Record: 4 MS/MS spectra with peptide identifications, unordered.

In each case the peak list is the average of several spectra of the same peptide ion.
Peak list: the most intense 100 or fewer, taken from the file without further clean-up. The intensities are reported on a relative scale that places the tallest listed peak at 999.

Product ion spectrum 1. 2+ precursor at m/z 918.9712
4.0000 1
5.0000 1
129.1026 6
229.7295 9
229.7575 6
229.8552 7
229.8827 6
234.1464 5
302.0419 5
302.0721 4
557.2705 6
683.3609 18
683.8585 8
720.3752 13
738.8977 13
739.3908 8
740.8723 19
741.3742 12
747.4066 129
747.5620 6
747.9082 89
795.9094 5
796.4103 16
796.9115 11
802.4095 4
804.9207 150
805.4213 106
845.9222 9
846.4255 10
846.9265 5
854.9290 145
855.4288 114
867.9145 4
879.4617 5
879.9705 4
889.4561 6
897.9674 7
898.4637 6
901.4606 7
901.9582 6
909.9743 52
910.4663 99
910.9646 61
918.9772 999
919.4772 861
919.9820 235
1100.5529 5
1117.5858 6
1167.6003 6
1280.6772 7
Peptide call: LDDGRIYQRPFGGQSK - 0.90
Theoretical neutral mass: 1835.9278 Da; Intensity explained: 88%
Identified fragments: 234.1464 [y2] | 720.3752 [y7] | 1167.6003 [y10] | 1280.6772 [y11] | 747.4066 [y13++] | 804.9207 [y14++] | 557.2705 [b5] | 1117.5858 [b9] | 802.4095 [b14++] | 845.9222 [b15++] | 129.1026 [y1-H2O] | 738.8977 [y13-NH3++] | 795.9094 [y14-H2O++] | 796.4103 [y14-NH3++] | 1100.5529 [b9-NH3] | 909.9743 [p-H2O++] | 910.4663 [p-NH3++] | 918.9772 [p++] | 739.3908 [y13-NH3++ 13C] | 747.9082 [y13++ 13C] | 796.9115 [y14-NH3++ 13C] | 805.4213 [y14++ 13C] | 846.4255 [b15++ 13C] | 846.9265 [b15++ 13C2] | 910.9646 [p-NH3++ 13C] | 919.4772 [p++ 13C] | 919.9820 [p++ 13C2]

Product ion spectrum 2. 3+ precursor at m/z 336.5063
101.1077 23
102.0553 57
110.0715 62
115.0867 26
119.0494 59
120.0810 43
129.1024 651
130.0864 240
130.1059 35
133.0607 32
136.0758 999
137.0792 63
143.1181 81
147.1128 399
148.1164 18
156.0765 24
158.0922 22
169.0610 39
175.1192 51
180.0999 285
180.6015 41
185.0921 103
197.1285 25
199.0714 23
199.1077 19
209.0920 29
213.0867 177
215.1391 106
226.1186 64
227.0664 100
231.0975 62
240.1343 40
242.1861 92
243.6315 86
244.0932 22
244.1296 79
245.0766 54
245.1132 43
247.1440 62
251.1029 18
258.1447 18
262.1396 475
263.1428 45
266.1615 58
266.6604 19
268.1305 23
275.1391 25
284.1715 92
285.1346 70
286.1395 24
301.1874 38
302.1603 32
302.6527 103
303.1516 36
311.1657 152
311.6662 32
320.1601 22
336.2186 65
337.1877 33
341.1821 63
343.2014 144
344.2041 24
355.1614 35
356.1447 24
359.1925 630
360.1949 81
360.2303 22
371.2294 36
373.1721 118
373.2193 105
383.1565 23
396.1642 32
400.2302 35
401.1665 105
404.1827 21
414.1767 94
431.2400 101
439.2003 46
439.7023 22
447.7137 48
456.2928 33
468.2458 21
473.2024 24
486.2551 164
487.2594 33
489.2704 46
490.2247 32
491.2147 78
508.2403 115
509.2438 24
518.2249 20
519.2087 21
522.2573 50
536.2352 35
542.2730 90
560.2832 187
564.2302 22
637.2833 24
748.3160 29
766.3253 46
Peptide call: LKEDYPDK - 0.99
Theoretical neutral mass: 1006.4971 Da; Intensity explained: 64%
Identified fragments: 147.1128 [y1] | 262.1396 [y2] | 359.1925 [y3] | 180.0999 [y3++] | 522.2573 [y4] | 637.2833 [y5] | 766.3253 [y6] | 447.7137 [y7++] | 242.1861 [b2] | 371.2294 [b3] | 486.2551 [b4] | 243.6315 [b4++] | 129.1024 [y1-H2O] | 130.0864 [y1-NH3] | 244.1296 [y2-H2O] | 245.1132 [y2-NH3] | 341.1821 [y3-H2O] | 748.3160 [y6-H2O] | 439.2003 [y7-NH3++] | 468.2458 [b4-H2O] | 185.0921 [internal-PD-CO] | 213.0867 [internal-PD] | 227.0664 [internal-ED-H2O] | 240.1343 [internal-KE-H2O] | 245.0766 [internal-ED] | 258.1447 [internal-KE] | 355.1614 [internal-KED-H2O] | 373.1721 [internal-KED] | 536.2352 [internal-KEDY] | 101.1077 [Imm-K] | 102.0553 [Imm-E] | 136.0758 [Imm-Y] | 130.1059 [y1-H2O 13C] | 137.0792 [Imm-Y 13C] | 148.1164 [y1 13C] | 180.6015 [y3++ 13C] | 263.1428 [y2 13C] | 360.1949 [y3 13C] | 439.7023 [y7-NH3++ 13C] | 487.2594 [b4 13C]

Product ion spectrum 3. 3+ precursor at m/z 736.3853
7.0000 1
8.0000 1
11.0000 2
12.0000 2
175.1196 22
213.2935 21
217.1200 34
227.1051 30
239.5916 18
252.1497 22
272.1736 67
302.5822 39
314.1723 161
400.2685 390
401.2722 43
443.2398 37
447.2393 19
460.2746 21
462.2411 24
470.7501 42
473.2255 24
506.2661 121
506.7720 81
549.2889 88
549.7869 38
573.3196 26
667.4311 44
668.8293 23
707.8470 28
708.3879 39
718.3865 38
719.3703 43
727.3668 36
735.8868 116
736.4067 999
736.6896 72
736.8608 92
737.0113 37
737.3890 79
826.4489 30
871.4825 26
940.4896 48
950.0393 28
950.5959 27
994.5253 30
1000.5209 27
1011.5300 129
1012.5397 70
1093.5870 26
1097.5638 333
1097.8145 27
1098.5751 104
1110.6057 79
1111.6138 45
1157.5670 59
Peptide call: KLEQQQANAVPEEQVDPRK - 0.90
Theoretical neutral mass: 2206.1342 Da; Intensity explained: 48%
Identified fragments: 400.2685 [y3] | 871.4825 [y7] | 1000.5209 [y8] | 1097.5638 [y9] | 549.2889 [y9++] | 314.1723 [b5++] | 826.4489 [b7] | 940.4896 [b8] | 470.7501 [b8++] | 1011.5300 [b9] | 506.2661 [b9++] | 1110.6057 [b10] | 462.2411 [b8-NH3++] | 994.5253 [b9-NH3] | 1093.5870 [b10-NH3] | 227.1051 [internal-PE] | 401.2722 [y3 13C] | 506.7720 [b9++ 13C] | 549.7869 [y9++ 13C] | 1012.5397 [b9 13C] | 1098.5751 [y9 13C] | 1111.6138 [b10 13C]

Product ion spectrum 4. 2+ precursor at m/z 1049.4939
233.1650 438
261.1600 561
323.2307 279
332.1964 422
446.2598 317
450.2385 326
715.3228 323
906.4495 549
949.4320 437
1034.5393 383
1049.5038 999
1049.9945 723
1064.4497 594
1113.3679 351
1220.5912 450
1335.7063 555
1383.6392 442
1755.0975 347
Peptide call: LFAMDHYADKPDLMTMAK - 0.90
Theoretical neutral mass: 2096.9733 Da; Intensity explained: 73%
Identified fragments: 450.2385 [y4] | 906.4495 [y8] | 1034.5393 [y9] | 1220.5912 [y11] | 261.1600 [b2] | 332.1964 [b3] | 715.3228 [b6] | 949.4320 [b8] | 1064.4497 [b9] | 233.1650 [a2] | 1049.5038 [p++] | 1049.9945 [p++ 13C]

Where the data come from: Biological source: Escherichia coli. The fragmentation method was HCD.